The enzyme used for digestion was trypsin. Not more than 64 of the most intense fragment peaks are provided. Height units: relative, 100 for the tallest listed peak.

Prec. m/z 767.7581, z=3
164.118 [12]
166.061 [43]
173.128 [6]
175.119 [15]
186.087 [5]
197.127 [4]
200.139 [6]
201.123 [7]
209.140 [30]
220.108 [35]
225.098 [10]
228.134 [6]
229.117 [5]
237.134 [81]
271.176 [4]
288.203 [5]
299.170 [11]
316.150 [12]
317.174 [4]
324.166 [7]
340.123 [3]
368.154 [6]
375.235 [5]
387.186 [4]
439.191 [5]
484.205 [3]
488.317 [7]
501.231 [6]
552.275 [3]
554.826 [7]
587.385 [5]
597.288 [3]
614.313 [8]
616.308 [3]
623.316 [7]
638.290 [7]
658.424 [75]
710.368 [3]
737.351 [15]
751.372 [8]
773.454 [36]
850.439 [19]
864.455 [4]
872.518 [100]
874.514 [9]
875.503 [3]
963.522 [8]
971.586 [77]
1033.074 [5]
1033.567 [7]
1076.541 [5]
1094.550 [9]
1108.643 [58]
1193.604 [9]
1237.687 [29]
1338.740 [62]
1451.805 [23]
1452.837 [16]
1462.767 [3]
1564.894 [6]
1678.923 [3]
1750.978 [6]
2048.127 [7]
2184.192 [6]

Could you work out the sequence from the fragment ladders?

The precursor is at m/z 767.7581, its charge is 3+, and its neutral mass is 2300.252 Da.

y ions read from the C-terminal end; the starting point is water plus a proton (19.018):
y1 175.119: +156.101 = R
y2 288.203: +113.084 = L/I
y3 375.235: +87.032 = S
y4 488.317: +113.082 = L/I
y5 587.385: +99.068 = V
y6 658.424: +71.039 = A
y7 773.454: +115.030 = D
y8 872.518: +99.064 = V
y9 971.586: +99.068 = V
y10 1108.643: +137.057 = H
y11 1237.687: +129.044 = E
y12 1338.740: +101.053 = T
y13 1451.805: +113.065 = L/I
y14 1564.894: +113.089 = L/I
Spacing between the final y ion and MH+: 736.37 = an open gap

b series from the N-terminal end, starting value H+ (1.007):
b2 237.134: +236.127 = a gap (could be H + V, in either order)
b3 324.166: +87.032 = S
b4 439.191: +115.025 = D
b5 552.275: +113.084 = L/I
b6 623.316: +71.041 = A
b7 737.351: +114.035 = N
b8 850.439: +113.088 = L/I
b9 963.522: +113.083 = L/I
b11 1193.604: +230.082 = a gap (could be E + T, in either order)

These steps get as far as <gap 236.127>SDLANLLTEHVVDAVLSLR, leaving the gaps open. Mass does not tell L from I, so L stands for either.

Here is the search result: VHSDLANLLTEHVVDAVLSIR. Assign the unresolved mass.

236.127 = VH (calculated 236.127)
Whole peptide: calculated 2300.249 Da, measured 2300.252.

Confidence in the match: 99%
Identified fragments: 173.128 = int LS-CO; 175.119 = y1; 186.087 = int AN; 200.139 = int NL-CO; 201.123 = int LS; 209.140 = a2; 225.098 = int HS; 228.134 = int NL; 229.117 = int DL; 237.134 = b2; 271.176 = y2-NH3; 288.203 = y2; 299.170 = int LAN; 316.150 = int SDL; 324.166 = b3; 340.123 = int HSD; 368.154 = int TEH; 375.235 = y3; 387.186 = int SDLA; 439.191 = b4; 488.317 = y4; 552.275 = b5; 554.826 = y10++; 587.385 = y5; 623.316 = b6; 658.424 = y6; 737.351 = b7; 773.454 = y7; 850.439 = b8; 872.518 = y8; 875.503 = y16++; 963.522 = b9; 971.586 = y9; 1033.074 = y19++; 1108.643 = y10; 1193.604 = b11; 1237.687 = y11; 1338.740 = y12; 1451.805 = y13; 1564.894 = y14; 2184.192 = y20-H2O